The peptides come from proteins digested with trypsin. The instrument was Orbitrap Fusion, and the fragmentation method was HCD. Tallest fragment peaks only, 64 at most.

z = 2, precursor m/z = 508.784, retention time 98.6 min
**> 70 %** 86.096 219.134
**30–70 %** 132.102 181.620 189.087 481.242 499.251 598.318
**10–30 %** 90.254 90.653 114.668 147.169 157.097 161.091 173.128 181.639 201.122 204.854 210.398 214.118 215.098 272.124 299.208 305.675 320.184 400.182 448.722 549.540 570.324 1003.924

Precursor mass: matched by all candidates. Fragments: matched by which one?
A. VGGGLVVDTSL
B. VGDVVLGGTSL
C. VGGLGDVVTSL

C; VGGLGDVVTSL.

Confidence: very strong
Explained peaks: 219.134 [y2+]; 86.096 [imm. L/I]; 132.102 [y1+]; 189.087 [int TS]; 499.251 [b6+]; 481.242 [b6-H2O+]; 598.318 [b7+]; 570.324 [a7+]; 272.124 [int GDV]; 157.097 [b2+]; 201.122 [y2-H2O+]; 320.184 [y3+]; 161.091 [int TS-CO]; 214.118 [b3+]